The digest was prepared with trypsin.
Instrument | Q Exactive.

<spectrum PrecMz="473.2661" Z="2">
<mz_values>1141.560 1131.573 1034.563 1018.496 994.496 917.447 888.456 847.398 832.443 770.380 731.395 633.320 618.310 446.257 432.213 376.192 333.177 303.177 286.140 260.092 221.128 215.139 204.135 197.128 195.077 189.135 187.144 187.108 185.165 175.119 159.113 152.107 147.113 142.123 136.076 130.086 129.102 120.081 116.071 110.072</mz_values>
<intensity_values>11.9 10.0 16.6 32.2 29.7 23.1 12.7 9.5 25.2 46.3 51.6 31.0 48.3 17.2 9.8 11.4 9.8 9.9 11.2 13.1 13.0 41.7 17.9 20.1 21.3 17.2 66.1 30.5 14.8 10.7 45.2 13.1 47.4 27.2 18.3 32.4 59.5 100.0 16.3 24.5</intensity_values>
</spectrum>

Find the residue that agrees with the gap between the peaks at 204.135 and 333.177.
With a residue mass of 129.043, glutamine (Q) with deamidation matches the gap of 129.042.

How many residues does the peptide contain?
9 residues long.

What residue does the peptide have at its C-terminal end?
The residue is lysine (K).

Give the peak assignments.
y1 +K (147.113), y2 +G (204.135), y3 +Q(deam) (333.177), y4 +L (446.257), y6 +GD (618.310), y7 +I (731.395), y8 +T (832.443), b2 +LT (215.139), y1-H2O (129.102), y1-NH3 (130.086), y2-NH3 (187.108), b2-H2O (197.128), a2 (187.144), IGD internal (286.140)

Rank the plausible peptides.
{"LTIGDLQ(deam)GK": "99%"}

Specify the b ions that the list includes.
b2.

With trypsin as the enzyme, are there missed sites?
No missed cleavages.